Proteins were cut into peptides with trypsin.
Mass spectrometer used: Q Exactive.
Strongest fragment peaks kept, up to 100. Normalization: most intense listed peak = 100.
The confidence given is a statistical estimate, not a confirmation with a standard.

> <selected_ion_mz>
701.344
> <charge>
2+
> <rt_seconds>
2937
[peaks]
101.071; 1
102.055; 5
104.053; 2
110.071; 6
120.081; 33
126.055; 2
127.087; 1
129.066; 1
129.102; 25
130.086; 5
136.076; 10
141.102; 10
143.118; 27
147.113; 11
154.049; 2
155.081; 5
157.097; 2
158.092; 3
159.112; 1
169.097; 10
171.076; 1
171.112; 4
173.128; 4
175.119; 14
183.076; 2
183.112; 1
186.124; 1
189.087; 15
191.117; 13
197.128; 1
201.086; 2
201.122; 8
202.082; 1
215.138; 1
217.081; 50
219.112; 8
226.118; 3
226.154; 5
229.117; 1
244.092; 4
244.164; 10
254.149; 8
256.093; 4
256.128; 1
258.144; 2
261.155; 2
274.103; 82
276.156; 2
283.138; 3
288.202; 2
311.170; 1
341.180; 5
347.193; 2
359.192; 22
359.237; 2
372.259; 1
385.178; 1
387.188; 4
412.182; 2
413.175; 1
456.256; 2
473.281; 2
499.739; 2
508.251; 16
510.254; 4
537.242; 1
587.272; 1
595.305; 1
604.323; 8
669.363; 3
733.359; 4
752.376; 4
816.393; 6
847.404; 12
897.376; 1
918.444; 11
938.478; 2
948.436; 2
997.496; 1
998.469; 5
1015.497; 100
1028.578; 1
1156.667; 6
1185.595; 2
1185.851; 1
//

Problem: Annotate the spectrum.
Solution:
| m/z | ion |
|---|---|
| 175.119 | y1 +R |
| 288.202 | y2 +L |
| 359.237 | y3 +A |
| 473.281 | y4 +N |
| 604.323 | y5 +M |
| 733.359 | y6 +E |
| 847.404 | y7 +N |
| 918.444 | y8 +A |
| 1015.497 | y9 +P |
| 508.251 | y9++ |
| 1185.595 | y11 +GI |
| 217.081 | b2 +SE |
| 274.103 | b3 +G |
| 387.188 | b4 +I |
| 158.092 | y1-NH3 |
| 456.256 | y4-NH3 |
| 998.469 | y9-NH3 |
| 499.739 | y9-NH3++ |
| 256.093 | b3-H2O |
| 189.087 | a2 |
| 359.192 | a4 |
| 141.102 | int. PA-CO |
| 143.118 | int. GI-CO |
| 169.097 | int. PA |
| 171.112 | int. GI |
| 244.092 | int. NE |
| 283.138 | int. PAN |
| 412.182 | int. PANE |
| 102.055 | E immonium |
| 104.053 | M immonium |

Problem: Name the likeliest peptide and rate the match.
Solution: SEGIPANEMNALR [very high, 99%]

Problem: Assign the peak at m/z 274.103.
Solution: The signal at m/z 274.103 corresponds to b3, namely the first 3 residues (SEG), charge 1+.

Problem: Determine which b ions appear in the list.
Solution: b2, b3 and b4.

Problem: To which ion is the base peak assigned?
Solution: It is y9 at m/z 1015.497: the last 9 residues (PANEMNALR), charge 1+.

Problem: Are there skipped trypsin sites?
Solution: There are none.